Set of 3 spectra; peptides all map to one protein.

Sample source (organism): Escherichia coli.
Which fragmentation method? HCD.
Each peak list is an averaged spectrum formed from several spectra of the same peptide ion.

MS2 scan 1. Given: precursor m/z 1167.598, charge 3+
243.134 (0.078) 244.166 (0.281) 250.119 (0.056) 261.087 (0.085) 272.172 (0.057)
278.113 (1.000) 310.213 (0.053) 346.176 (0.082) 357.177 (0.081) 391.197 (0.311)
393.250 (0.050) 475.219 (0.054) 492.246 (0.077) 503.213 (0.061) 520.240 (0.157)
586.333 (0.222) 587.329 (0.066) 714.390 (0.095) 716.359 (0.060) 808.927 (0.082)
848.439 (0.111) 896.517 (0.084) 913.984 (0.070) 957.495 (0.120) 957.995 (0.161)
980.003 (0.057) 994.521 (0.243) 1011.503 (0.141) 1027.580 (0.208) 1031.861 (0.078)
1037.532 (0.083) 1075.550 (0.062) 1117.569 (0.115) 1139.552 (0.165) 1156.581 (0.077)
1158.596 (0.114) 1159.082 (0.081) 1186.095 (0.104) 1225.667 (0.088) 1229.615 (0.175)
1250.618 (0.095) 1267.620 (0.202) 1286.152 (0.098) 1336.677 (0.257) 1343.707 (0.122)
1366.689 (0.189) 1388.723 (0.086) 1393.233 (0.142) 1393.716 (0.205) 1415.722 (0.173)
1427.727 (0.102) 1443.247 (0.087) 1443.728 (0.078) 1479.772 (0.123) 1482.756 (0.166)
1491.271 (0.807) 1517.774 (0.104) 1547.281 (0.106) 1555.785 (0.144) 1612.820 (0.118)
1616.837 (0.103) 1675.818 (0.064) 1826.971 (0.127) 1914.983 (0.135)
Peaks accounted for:
848.439: y(7)
1011.503: y(8)
1139.552: y(9)
1366.689: y(11)
1479.772: y(12)
1616.837: y(13)
808.927: y(13)^2+
1826.971: y(15)
913.984: y(15)^2+
1186.095: y(19)^2+
1229.615: y(20)^2+
1286.152: y(21)^2+
1336.677: y(22)^2+
1393.233: y(23)^2+
1491.271: y(25)^2+
1555.785: y(26)^2+
1037.532: y(26)^3+
278.113: b(2)
391.197: b(3)
520.240: b(4)
716.359: b(6)
1117.569: b(19)^2+
1482.756: y(25)-NH3^2+
1547.281: y(26)-NH3^2+
261.087: b(2)-NH3
503.213: b(4)-NH3
250.119: a(2)
492.246: a(4)
243.134: internal IE
310.213: internal PVI
357.177: internal NIE
1393.716: y(23)^2+ M+1
Best hit: YNIEPVITLSHFEMPLHLVQQYGSWTNRK
Confidence: 0.99

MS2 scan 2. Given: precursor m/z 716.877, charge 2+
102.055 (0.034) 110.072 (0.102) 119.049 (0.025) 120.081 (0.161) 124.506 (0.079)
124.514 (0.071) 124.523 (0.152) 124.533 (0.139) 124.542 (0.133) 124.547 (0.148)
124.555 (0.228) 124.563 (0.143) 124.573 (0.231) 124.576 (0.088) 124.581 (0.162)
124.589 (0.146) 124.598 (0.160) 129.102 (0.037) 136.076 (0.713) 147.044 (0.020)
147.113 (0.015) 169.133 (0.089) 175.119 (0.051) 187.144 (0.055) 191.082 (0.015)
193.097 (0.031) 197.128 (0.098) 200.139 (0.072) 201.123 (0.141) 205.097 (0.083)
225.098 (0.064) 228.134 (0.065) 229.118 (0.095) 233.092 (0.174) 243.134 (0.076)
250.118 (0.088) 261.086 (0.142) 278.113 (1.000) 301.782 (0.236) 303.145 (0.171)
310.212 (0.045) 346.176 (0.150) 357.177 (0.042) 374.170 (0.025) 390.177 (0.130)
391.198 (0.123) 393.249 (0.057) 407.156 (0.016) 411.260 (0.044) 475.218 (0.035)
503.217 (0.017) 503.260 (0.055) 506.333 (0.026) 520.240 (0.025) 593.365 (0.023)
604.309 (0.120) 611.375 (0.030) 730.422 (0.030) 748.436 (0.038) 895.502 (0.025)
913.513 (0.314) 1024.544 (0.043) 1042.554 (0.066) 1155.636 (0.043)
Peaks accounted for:
303.145: y(2)
390.177: y(3)
503.260: y(4)
604.309: y(5)
913.513: y(8)
1042.554: y(9)
1155.636: y(10)
278.113: b(2)
391.198: b(3)
520.240: b(4)
895.502: y(8)-H2O
1024.544: y(9)-H2O
261.086: b(2)-NH3
374.170: b(3)-NH3
503.217: b(4)-NH3
250.118: a(2)
169.133: internal PV-CO
197.128: internal PV
200.139: internal NI-CO
201.123: internal LS
225.098: internal SH
228.134: internal NI
243.134: internal IE
310.212: internal PVI
357.177: internal NIE
411.260: internal PVIT
611.375: internal PVITLS
102.055: imm E
110.072: imm H
120.081: imm F
136.076: imm Y
Best hit: YNIEPVITLSHF
Confidence: 0.99

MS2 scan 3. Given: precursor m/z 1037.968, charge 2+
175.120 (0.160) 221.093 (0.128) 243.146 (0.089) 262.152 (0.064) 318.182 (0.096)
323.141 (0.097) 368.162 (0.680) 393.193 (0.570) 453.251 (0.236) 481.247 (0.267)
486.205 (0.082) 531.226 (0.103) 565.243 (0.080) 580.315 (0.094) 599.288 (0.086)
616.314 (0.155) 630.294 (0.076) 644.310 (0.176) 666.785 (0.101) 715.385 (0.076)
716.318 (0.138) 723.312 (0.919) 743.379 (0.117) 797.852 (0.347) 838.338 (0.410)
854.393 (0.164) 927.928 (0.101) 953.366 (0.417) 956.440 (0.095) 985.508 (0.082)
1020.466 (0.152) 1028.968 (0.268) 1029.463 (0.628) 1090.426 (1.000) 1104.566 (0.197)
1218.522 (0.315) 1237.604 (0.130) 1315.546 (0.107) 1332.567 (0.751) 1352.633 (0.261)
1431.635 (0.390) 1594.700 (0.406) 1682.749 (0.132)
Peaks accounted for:
175.120: y(1)
262.152: y(2)
393.193: y(3)
565.243: y(5)
723.312: y(7)
838.338: y(8)
953.366: y(9)
1090.426: y(10)
1218.522: y(11)
1332.567: y(12)
666.785: y(12)^2+
1431.635: y(13)
716.318: y(13)^2+
1594.700: y(14)
797.852: y(14)^2+
854.393: y(15)^2+
927.928: y(16)^2+
956.440: y(17)^2+
221.093: b(2)
368.162: b(3)
481.247: b(4)
644.310: b(5)
743.379: b(6)
1237.604: b(10)
1352.633: b(11)
1682.749: b(15)
1315.546: y(12)-NH3
1104.566: b(9)-H2O
453.251: a(4)
616.314: a(5)
715.385: a(6)
1028.968: prec-H2O^2+
1029.463: prec-NH3^2+
243.146: internal NK
318.182: internal GFI
Best hit: YGFIYVNKHDDGTGDMSR
Confidence: 0.99

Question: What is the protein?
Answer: 6-phospho-beta-glucosidase BglA (bglA, Q46829).

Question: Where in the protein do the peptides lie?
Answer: YNIEPVITLSHF (124-135), YNIEPVITLSHFEMPLHLVQQYGSWTNRK (124-152), YGFIYVNKHDDGTGDMSR (442-459).

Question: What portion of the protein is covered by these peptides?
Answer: 47 of the 479 residues, or 10%.